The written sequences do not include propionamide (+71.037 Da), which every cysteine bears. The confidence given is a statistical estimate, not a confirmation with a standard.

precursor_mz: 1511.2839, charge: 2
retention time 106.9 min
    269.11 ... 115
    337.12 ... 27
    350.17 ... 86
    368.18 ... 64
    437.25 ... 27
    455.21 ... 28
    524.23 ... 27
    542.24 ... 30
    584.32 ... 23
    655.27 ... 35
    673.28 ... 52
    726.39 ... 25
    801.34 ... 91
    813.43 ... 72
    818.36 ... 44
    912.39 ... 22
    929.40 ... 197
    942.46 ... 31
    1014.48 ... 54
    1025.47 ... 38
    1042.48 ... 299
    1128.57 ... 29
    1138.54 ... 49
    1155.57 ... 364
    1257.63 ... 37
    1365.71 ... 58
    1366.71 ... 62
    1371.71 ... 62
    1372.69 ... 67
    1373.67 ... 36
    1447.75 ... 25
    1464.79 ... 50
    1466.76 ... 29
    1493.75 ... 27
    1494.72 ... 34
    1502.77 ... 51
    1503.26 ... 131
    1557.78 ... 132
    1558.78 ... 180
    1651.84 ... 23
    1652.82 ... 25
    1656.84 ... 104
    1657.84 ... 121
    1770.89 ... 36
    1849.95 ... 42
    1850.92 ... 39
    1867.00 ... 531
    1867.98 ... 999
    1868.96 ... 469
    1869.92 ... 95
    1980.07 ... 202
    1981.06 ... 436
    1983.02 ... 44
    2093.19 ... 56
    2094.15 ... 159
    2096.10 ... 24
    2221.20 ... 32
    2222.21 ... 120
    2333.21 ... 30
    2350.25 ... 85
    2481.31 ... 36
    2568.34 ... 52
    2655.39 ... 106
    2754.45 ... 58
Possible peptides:
1) HMVSSMQQILPIVWNTLTESAAFYVR (high, 99%)
Formula: C137H213N35O38S2
Monoisotopic mass: 3020.5252 Da
Error: +9.3 ppm
Intensity explained: 50%
Bonds covered: 18 of 25
Organism: Homo sapiens
Neutral mass: 3020.553 Da
Residues the ladder does not order: H1-M2, P11-I12, T16-T18, Y24-R26
Ion assignments:
  437.25 y3
  584.32 y4
  726.39 y6
  813.43 y7
  942.46 y8
  1257.63 y11
  1371.71 y12
  1557.78 y13
  1656.84 y14
  1980.07 y17
  2221.20 y19
  269.11 b2
  368.18 b3
  455.21 b4
  542.24 b5
  673.28 b6
  801.34 b7
  929.40 b8
  1042.48 b9
  1155.57 b10
  1365.71 b12
  1849.95 y16-NH3
  350.17 b3-H2O
  524.23 b5-H2O
  655.27 b6-H2O
  1138.54 b10-NH3
  1447.75 b13-NH3
  1014.48 a9
  1502.77 parent-NH3²⁺
  1366.71 b12 isotope
  1503.26 parent-NH3²⁺ isotope
  1558.78 y13 isotope
  1657.84 y14 isotope
  1981.06 y17 isotope

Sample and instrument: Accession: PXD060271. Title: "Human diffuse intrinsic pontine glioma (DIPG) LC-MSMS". The biological source of the sample is Homo sapiens. The peptides result from digestion with trypsin. Spectra from Q Exactive HF, fragmentation method HCD.